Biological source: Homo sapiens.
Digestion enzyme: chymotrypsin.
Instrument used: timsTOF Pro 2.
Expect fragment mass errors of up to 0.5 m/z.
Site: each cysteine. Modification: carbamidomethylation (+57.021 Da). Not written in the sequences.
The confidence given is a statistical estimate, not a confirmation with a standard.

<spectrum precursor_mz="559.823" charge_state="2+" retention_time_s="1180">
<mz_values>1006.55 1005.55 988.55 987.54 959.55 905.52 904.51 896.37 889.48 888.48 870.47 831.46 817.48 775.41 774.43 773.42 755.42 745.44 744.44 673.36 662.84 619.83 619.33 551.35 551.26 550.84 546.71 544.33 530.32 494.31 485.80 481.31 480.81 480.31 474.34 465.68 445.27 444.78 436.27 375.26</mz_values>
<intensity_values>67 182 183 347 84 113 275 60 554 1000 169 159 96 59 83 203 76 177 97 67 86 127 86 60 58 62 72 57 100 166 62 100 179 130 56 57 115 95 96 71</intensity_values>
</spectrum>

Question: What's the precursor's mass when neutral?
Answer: 1117.631 Da, found by subtracting 1.00728 from the m/z and multiplying the difference by 2.

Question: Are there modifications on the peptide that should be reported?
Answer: No, nothing to report.

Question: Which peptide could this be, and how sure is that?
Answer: {"ITSGKGTVSGVL": "secure, 99%"}

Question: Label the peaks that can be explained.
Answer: 375.26 is y4, 474.34 is y5, 494.31 is b11²⁺ or y11-H2O²⁺, 544.33 is b6, 550.84 is parent-H2O²⁺, 744.44 is b8, 817.48 is y9, 831.46 is b9, 870.47 is b10-H2O, 888.48 is b10, 889.48 is b10 iso1, 904.51 is y10, 905.52 is y10 iso1, 959.55 is a11, 987.54 is b11, 1005.55 is y11, 1006.55 is y11 iso1

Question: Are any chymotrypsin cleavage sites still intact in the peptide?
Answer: No, none.

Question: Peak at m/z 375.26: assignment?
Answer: Ion: y4. m/z: 375.26. Corresponds to the last 4 residues (SGVL), charge 1+.